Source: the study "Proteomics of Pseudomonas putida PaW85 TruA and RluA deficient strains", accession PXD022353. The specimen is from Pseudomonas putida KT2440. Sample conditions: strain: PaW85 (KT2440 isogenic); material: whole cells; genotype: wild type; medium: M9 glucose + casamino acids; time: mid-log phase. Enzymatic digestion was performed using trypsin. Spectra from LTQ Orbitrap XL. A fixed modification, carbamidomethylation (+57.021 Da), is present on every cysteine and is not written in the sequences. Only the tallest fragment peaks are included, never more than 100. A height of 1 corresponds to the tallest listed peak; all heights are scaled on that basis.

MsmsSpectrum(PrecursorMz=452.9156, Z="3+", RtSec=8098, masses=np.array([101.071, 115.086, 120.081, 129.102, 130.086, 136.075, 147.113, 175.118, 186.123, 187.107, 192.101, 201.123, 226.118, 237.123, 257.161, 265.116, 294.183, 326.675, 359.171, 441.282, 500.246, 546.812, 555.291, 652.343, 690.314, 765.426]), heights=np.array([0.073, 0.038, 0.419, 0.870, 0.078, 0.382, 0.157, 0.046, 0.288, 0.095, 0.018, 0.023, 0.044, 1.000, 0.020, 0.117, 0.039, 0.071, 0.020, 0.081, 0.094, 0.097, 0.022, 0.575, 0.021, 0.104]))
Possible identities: {"TYAAGKIPGGFFK": "firm"}
Modified residues: none
Monoisotopic mass: 1355.7238 Da
Matched intensity: 89%
Bond coverage: 6 of 12
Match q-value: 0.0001
From protein: Polyribonucleotide nucleotidyltransferase (pnp, Q88DW0)
Taxon: Pseudomonas putida
Observed mass: 1355.725 Da
Ion assignments:
immonium F	120.081
y1-H2O	129.102
y1-NH3	130.086
immonium Y	136.075
y1	147.113
internal GK	186.123
a2	237.123
internal AGK	257.161
b2	265.116
y2	294.183
y6++	326.675
internal PGGF	359.171
y11++	546.812
y5	555.291
y6	652.343
y7	765.426